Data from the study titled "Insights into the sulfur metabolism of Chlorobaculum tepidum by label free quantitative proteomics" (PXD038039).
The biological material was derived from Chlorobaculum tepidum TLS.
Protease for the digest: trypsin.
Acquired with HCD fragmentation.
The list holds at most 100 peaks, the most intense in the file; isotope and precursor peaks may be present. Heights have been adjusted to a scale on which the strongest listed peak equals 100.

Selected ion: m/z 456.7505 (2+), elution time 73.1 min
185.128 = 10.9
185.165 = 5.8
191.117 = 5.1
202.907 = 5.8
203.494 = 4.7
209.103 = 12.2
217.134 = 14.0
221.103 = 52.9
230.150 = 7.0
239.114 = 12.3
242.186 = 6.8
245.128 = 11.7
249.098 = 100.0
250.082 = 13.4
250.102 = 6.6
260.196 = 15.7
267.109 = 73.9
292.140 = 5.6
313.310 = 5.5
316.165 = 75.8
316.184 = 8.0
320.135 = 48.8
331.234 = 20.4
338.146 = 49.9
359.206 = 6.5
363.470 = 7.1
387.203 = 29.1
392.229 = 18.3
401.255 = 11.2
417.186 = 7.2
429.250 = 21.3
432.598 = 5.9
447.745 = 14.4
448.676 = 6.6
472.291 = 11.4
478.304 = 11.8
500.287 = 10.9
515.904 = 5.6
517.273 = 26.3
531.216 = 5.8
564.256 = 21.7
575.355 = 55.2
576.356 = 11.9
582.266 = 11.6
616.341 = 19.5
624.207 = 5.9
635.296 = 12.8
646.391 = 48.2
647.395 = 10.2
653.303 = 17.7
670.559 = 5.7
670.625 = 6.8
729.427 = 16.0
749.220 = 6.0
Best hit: EHAPFALK
Conf.: secure
Elemental formula: C43H65N11O11; Monoisotopic mass: 911.4865 Da; Precursor error: -0.1 ppm; Cleavages seen: 6 of 7; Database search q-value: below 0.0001; Protein's organism: Chlorobaculum tepidum; Neutral mass: 911.486 Da
Annotation:
- b2-H2O, 249.10
- internal-APF, 316.17
- b2, 267.11
- y5, 575.36
- b3, 338.15
- b3-H2O, 320.14
- y6, 646.39
- internal-APFA, 387.20
- b5-H2O, 564.26
- internal-PFAL, 429.25
- y3, 331.23
- y7++, 392.23
- b6, 653.30
- y2, 260.20
- p-H2O++, 447.75
- internal-PF-CO, 217.13
- b6-H2O, 635.30
- a2, 239.11
- internal-HA, 209.10
- y5 13C, 576.36
- y4, 478.30
- internal-PF, 245.13
- b5, 582.27
- internal-AL, 185.13
- y6 13C, 647.40
- b4-H2O, 417.19
- y2-H2O, 242.19
- b2-H2O 13C, 250.10